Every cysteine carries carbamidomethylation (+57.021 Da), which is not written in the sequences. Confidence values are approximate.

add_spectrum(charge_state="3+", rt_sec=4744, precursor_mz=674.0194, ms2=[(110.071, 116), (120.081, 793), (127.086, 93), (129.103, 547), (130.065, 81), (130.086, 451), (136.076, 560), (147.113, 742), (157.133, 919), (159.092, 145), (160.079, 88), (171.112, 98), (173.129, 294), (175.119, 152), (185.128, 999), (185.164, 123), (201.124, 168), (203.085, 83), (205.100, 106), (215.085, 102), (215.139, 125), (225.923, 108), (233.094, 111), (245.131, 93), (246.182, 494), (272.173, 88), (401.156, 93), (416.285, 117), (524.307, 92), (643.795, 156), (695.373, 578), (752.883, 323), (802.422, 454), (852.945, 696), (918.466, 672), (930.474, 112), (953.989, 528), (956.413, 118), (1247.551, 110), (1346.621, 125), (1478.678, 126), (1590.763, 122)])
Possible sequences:
1) IAMTVDVEDRETMLGLVK (prob. 0.99)
PTMs: none | Elemental formula: C86H150N22O29S2 | Bonds covered: 9 of 17 | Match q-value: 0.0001 | Protein match: T-complex protein 1 subunit gamma (LOC101246428, A0A3Q7GLM4) | Taxon: Solanum lycopersicum | Measured neutral mass: 2019.036 Da
Peak identities: 129.103 -> y1-H2O | 130.086 -> y1-NH3 | 147.113 -> y1 | 157.133 -> a2 | 171.112 -> LG internal | 173.129 -> TV-CO internal | 185.128 -> b2 | 201.124 -> TV internal | 203.085 -> AM internal | 205.100 -> MT-CO internal | 215.085 -> MT-H2O internal | 233.094 -> MT internal | 245.131 -> ML internal | 246.182 -> y2 | 416.285 -> y4 | 695.373 -> y12^2+ | 752.883 -> y13^2+ | 802.422 -> y14^2+ | 852.945 -> y15^2+ | 918.466 -> y16^2+ | 953.989 -> y17^2+

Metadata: The sample originates from Solanum lycopersicum. Sample conditions: strain: Micro-Tom; material: stamens from 10 mm floral buds. Digested with trypsin. Instrument for these spectra: Q Exactive.